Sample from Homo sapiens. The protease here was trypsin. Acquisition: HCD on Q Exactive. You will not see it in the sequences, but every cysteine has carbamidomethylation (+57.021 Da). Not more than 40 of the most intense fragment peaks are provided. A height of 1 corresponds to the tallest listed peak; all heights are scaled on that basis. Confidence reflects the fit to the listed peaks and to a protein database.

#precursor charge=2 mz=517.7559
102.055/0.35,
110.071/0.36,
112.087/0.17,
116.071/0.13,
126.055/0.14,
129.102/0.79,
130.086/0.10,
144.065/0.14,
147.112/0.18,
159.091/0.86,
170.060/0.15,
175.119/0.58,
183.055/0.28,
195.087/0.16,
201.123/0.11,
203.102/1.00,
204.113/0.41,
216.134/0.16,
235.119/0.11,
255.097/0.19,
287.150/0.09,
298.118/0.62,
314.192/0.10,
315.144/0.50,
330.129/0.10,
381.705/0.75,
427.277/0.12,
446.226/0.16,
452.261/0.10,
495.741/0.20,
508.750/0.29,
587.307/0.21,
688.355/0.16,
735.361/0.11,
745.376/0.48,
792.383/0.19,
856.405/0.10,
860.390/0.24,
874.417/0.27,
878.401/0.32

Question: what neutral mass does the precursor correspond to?
1033.497 Da. Working: subtract the proton mass 1.00728 from the m/z, then multiply by 2.

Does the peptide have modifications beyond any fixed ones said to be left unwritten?
Yes, record acetylation on the N-terminus.

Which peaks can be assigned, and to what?
175.119 = y1 +R, 381.705 = y6++, 446.226 = y7++ +E, 144.065 = b1 +[+42.0106]-T, 330.129 = b3 +EG, 860.390 = b7, 314.192 = y2-NH3, 427.277 = y3-NH3, 587.307 = y4-NH3, 688.355 = y5-NH3, 745.376 = y6-NH3, 874.417 = y7-NH3, 255.097 = b2-H2O, 116.071 = a1, 508.750 = precursor-H2O++, 102.055 = imm. E, 112.087 = imm. R-NH3

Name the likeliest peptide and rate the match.
[+42.0106]-TEGTCLRR (very strong, 99%)

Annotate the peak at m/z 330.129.
The ion b3 gives the peak at m/z 330.129; it corresponds to the first 3 residues (TEG), charge 1+.

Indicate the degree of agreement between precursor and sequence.
A theoretical m/z of 517.7560 puts the error at -0.2 ppm.